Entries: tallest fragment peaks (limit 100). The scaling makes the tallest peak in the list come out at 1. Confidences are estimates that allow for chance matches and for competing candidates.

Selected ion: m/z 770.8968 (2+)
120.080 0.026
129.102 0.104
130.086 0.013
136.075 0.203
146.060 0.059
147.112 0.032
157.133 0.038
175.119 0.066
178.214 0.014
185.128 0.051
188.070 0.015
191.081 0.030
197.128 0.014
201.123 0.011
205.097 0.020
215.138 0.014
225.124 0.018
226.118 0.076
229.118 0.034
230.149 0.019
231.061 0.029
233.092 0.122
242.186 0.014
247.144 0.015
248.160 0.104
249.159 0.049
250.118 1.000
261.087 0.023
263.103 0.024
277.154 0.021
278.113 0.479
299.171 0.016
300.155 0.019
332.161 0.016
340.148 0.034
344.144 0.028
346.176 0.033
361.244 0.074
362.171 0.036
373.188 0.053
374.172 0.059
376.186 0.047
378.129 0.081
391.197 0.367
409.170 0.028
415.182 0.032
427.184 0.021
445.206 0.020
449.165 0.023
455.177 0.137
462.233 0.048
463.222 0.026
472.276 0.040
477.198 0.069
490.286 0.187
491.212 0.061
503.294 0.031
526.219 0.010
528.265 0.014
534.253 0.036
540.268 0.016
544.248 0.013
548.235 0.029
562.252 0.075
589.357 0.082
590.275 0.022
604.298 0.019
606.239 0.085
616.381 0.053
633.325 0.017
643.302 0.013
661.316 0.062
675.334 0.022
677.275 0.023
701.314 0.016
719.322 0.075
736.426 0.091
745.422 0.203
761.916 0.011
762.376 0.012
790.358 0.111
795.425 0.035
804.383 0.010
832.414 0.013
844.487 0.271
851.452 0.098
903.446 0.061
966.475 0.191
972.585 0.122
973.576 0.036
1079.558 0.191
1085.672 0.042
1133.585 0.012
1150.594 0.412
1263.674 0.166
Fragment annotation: 120.080 = immonium F, 129.102 = y1-H2O+, 130.086 = y1-NH3+, 136.075 = immonium Y, 147.112 = y1+, 157.133 = int IA-CO, 185.128 = int IA, 197.128 = int IT-H2O, 201.123 = int LD-CO, 215.138 = int IT, 229.118 = int LD, 230.149 = y2-H2O+, 231.061 = int DD, 247.144 = int FV, 248.160 = y2+, 249.159 = int YI-CO, 250.118 = a2+, 261.087 = b2-NH3+, 263.103 = int DF, 277.154 = int YI, 278.113 = b2+, 300.155 = int ALD, 344.144 = int LDD, 361.244 = y3+, 362.171 = int DFV, 373.188 = b3-H2O+, 374.172 = b3-NH3+, 376.186 = int FVE, 378.129 = int DDF, 391.197 = b3+, 415.182 = int ALDD, 445.206 = b4-NH3+, 462.233 = b4+, 472.276 = y4-H2O+, 477.198 = int DDFV, 490.286 = y4+, 491.212 = int LDDF, 589.357 = y5+, 736.426 = y6+, 762.376 = p-NH3++, 851.452 = y7+, 966.475 = y8+, 1079.558 = y9+, 1150.594 = y10+, 1263.674 = y11+
Assignment: NYIALDDFVEITK, high, 99%
Molecular formula: C71H109N15O23 | Calculated monoisotopic mass: 1539.7821 Da | Intensity explained: 67% | Cleavages seen: 11 of 12 | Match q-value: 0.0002 | Residues whose order the peaks leave open: N1-Y2

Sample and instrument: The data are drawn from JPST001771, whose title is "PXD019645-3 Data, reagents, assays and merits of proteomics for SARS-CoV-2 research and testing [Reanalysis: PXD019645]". The sample: material: cells. Protease used: trypsin. Note that the instrument was Orbitrap Fusion Lumos.